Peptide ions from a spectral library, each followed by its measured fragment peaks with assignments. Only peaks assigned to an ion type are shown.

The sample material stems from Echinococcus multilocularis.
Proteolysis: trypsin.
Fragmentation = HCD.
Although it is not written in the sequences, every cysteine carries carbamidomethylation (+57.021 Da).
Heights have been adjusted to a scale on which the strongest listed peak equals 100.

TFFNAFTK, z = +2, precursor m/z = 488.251
<peaks>
(74.0608,12) = a1
(84.0815,12) = Imm-K-NH3
(87.0560,4) = Imm-N
(120.0811,61) = Imm-F
(129.1024,20) = y1-H2O
(130.0865,5) = y1-NH3
(147.1129,10) = y1
(186.0876,3) = int NA
(221.1285,100) = a2
(230.1500,3) = y2-H2O
(248.1605,12) = y2
(249.1235,11) = b2
(262.1188,12) = int FN
(333.1558,19) = int FNA
(395.2290,8) = y3
(466.2684,6) = y4
(563.2800,3) = y5-NH3
(580.3102,8) = y5
(727.3766,18) = y6
</peaks>
Certainty: 0.99

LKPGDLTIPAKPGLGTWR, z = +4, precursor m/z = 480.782
<peaks>
(141.1022,15) = int PA-CO
(155.0818,6) = int PG
(169.0972,15) = int PA
(175.1186,9) = y1
(200.1395,18) = int AK
(242.1856,5) = b2
(270.1082,28) = int PGD
(297.1920,12) = int PAK
(361.5417,12) = y10+++
(383.1920,10) = int PGDL
(393.7161,9) = y7++
(457.7632,11) = y8++
(484.2370,6) = int PGDLT
(519.2662,9) = y4
(541.8095,23) = y10++
(689.3720,9) = y6
(707.4097,8) = b7-H2O
(725.4185,10) = b7
(769.3997,4) = y7-NH3
(786.4257,100) = y7
(914.5145,5) = y8
(985.5525,4) = y9
</peaks>
Certainty: 0.99

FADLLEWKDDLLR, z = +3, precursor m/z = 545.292
<peaks>
(120.0811,100) = Imm-F
(159.0915,7) = Imm-W
(175.1190,11) = y1
(191.1179,18) = a2
(199.1810,4) = int LL-CO
(201.1235,12) = int DL-CO
(215.1393,2) = int LE-CO
(219.1126,7) = b2
(227.1756,4) = int LL
(229.1181,12) = int DL
(243.1339,5) = int LE
(271.1768,2) = y2-NH3
(288.2035,2) = y2
(300.1554,7) = int ADL
(334.1393,6) = b3
(342.2019,3) = int DLL
(401.2868,10) = y3
(473.2614,2) = y7++
(516.3148,7) = y4
(528.7763,4) = y8-H2O++
(594.3266,4) = y9++
(631.3409,11) = y5
(708.3812,2) = y11++
(743.9002,2) = y12++
(744.4007,2) = y12++ M+1
(759.4360,11) = y6
(945.5157,14) = y7
(1074.5557,11) = y8
(1187.6400,3) = y9
</peaks>
Certainty: 0.99

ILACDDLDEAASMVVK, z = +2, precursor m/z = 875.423
<peaks>
(129.1024,46) = y1-H2O
(130.0861,13) = y1-NH3
(133.0432,21) = Imm-C(cam)
(147.1127,23) = y1
(199.1806,100) = a2
(204.0804,10) = int AC-CO
(227.1754,88) = b2
(232.0752,24) = int AC
(246.1812,18) = y2
(276.0660,12) = int CD
(298.2121,16) = b3
(345.2503,13) = y3
(347.1012,11) = int ACD
(391.0924,28) = int CDD
(462.1285,14) = int ACDD
(476.2894,8) = y4
(563.3233,20) = y5
(634.3604,17) = y6
(705.3978,22) = y7
(834.4406,26) = y8
(949.4684,34) = y9
(1062.5536,16) = y10
(1177.5795,16) = y11
(1292.6017,23) = y12
(1523.6752,17) = y14
</peaks>
Certainty: 0.99

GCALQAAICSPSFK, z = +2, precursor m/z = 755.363
<peaks>
(120.0811,38) = Imm-F
(129.1025,100) = y1-H2O
(130.0865,27) = y1-NH3
(147.1129,46) = y1
(218.0596,41) = b2
(289.0964,92) = b3
(478.2655,63) = y4
(565.2964,28) = y5
(725.3283,43) = y6
(838.4174,28) = y7
(909.4492,38) = y8
(980.4878,55) = y9
</peaks>
Certainty: 0.99